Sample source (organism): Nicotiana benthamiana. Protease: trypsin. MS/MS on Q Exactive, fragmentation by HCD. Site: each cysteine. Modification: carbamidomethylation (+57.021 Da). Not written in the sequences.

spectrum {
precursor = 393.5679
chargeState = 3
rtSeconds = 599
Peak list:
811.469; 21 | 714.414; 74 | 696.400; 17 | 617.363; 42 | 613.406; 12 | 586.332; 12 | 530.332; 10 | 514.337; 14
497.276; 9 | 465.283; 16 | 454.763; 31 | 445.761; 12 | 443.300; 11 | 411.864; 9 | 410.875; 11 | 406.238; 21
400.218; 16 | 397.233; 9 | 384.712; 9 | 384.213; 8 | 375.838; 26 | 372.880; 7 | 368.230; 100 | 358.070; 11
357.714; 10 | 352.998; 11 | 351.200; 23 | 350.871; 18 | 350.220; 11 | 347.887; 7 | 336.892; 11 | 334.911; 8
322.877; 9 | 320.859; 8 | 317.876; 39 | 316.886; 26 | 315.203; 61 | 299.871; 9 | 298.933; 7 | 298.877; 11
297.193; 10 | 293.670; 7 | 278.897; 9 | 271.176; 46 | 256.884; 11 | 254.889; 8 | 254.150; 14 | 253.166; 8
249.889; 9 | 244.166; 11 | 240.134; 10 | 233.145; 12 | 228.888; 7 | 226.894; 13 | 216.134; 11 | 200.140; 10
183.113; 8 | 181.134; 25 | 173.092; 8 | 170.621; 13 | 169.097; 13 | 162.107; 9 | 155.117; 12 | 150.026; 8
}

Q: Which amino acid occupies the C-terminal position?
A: K, that is, lysine.

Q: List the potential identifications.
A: KAAPPPSSKPAK (99%)

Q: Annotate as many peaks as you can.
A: [(169.097, "internal-AP"), (183.113, "b_2-NH3"), (200.140, "b_2"), (216.134, "internal-SK"), (233.145, "b_5^2"), (240.134, "internal-AAP"), (253.166, "b_3-H2O"), (254.150, "b_3-NH3"), (271.176, "b_3"), (297.193, "y_3-H2O"), (315.203, "y_3"), (350.220, "b_4-H2O"), (350.871, "y_11^3"), (351.200, "b_4-NH3"), (357.714, "y_7^2"), (368.230, "b_4"), (397.233, "y_8-H2O^2"), (400.218, "internal-PSSK"), (406.238, "y_8^2"), (443.300, "y_4"), (445.761, "y_9-H2O^2"), (454.763, "y_9^2"), (465.283, "b_5"), (497.276, "internal-PPSSK"), (530.332, "y_5"), (617.363, "y_6"), (696.400, "y_7-H2O"), (714.414, "y_7"), (811.469, "y_8")]